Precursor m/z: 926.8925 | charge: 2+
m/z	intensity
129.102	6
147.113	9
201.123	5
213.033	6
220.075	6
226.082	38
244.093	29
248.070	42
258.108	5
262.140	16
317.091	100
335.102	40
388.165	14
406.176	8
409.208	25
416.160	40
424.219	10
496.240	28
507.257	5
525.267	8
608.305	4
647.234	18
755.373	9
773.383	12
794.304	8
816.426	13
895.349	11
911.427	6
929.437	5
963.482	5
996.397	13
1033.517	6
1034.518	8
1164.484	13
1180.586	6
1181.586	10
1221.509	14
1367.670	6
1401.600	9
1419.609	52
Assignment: SC[Carbamidomethyl]SVPTGPATTFC[Trioxidation]SFDK
Estimated confidence: 90%
PTMs: carbamidomethylation on C2 and trioxidation on C13
Monoisotopic mass: 1851.7655 Da
Mass error: +2.7 ppm
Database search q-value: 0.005
Protein: Keratin-associated protein 3-1 (KRTAP3-1, Q9BYR8)
Position in protein: 8-24
Protein's organism: Homo sapiens
Explained peaks: 317.09: b3-H2O+, 1419.61: y13+, 248.07: b2+, 335.10: b3+, 416.16: b4-H2O+, 496.24: y4+, 409.21: y3+, 647.23: y5+, 262.14: y2+, 1221.51: y11+, 1164.48: y10+, 996.40: y8+, 895.35: y7+, 424.22: int PTGPA, 1401.60: y13-H2O+, 147.11: y1+, 794.30: y6+, 525.27: int PTGPAT, 129.10: y1-H2O+, 220.08: a2+

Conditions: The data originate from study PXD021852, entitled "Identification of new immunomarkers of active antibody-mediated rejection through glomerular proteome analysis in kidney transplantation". Sample from Homo sapiens. Proteins were subjected to digestion with trypsin. Acquisition was done on Orbitrap Fusion Lumos.